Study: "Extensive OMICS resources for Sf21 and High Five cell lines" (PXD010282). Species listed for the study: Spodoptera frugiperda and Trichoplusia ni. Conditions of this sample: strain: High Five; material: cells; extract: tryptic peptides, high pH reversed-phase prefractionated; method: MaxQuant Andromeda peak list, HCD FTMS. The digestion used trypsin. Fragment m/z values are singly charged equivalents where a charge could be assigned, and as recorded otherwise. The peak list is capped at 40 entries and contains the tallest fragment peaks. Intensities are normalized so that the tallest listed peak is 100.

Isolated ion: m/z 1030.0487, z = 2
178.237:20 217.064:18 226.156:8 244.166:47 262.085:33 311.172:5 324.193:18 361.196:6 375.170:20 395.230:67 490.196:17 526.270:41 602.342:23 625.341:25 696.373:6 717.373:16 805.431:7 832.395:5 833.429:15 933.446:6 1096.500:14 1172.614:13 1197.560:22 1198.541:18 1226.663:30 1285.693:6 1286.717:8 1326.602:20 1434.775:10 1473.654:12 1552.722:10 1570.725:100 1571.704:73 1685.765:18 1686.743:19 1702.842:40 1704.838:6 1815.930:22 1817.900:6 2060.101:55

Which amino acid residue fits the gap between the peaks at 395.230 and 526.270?
The spacing comes out at 131.040. That corresponds to methionine (M), residue mass 131.040.

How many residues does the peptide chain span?
A total of 19 residues.

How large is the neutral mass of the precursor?
The calculation (m/z − 1.00728) × 2 returns 2058.083 Da.

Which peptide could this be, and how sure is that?
(pyro)-QVIAMVAHPELIESSNLPK (0.99)

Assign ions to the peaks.
m/z 226.16: y2-H2O
m/z 244.17: y2
m/z 324.19: b3
m/z 395.23: b4
m/z 526.27: b5
m/z 625.34: b6
m/z 696.37: b7
m/z 833.43: b8
m/z 1172.61: b11
m/z 1226.66: y11
m/z 1285.69: b12
m/z 1434.78: y13
m/z 1702.84: b16
m/z 1815.93: b17

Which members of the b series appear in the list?
b3, b4, b5, b6, b7, b8, b11, b12, b16 and b17.

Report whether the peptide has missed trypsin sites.
It has none.